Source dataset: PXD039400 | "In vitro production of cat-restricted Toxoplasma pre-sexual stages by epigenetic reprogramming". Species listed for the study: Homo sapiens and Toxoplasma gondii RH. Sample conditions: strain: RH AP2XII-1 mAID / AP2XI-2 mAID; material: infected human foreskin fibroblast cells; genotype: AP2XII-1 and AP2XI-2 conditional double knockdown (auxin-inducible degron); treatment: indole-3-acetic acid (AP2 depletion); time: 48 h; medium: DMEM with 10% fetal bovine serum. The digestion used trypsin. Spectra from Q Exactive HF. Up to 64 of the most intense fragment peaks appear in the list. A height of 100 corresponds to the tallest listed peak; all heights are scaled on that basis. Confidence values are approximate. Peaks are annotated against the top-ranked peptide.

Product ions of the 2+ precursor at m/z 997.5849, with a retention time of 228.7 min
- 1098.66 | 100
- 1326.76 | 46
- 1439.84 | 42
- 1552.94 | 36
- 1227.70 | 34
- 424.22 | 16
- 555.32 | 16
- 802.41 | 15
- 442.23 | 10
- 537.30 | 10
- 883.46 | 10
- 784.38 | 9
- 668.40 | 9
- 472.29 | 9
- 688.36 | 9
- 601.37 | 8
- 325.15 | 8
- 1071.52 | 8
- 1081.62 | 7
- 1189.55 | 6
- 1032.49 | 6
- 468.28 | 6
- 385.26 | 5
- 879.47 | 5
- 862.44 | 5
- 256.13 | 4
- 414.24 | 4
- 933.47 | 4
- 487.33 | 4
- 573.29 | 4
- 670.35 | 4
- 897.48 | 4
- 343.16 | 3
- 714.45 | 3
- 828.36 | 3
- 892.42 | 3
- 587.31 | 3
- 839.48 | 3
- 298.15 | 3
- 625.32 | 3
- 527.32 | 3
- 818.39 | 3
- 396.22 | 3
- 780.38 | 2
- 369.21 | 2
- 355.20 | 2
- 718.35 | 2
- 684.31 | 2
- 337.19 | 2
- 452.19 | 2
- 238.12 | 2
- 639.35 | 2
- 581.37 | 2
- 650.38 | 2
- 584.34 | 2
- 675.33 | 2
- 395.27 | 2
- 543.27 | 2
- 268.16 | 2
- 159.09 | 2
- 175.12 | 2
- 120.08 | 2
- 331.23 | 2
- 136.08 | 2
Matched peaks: y3 331.23, y5 487.33, y6 601.37, y7 714.45, y11 1098.66, y12 1227.70, y13 1326.76, y14 1439.84, y15 1552.94, b3 256.13, b4 343.16, b5 442.23, b6 555.32, b7 668.40, y6-NH3 584.34, y11-NH3 1081.62, b3-H2O 238.12, b4-H2O 325.15, b5-H2O 424.22, b6-H2O 537.30, b7-H2O 650.38, a5 414.24, a6 527.32, int(PASV) 355.20, int(PASVI) 468.28, int(PASVII) 581.37
Ranked matches:
1. SPASVIIVEPSLSINGVALK	0.99
Modifications: none; Chemical formula: C90H156N22O28; Cleavages seen: 11 of 19; Measured neutral mass: 1993.155 Da; Residues the ladder does not order: S1-A3, P10-S13, G16-V17, A18-K20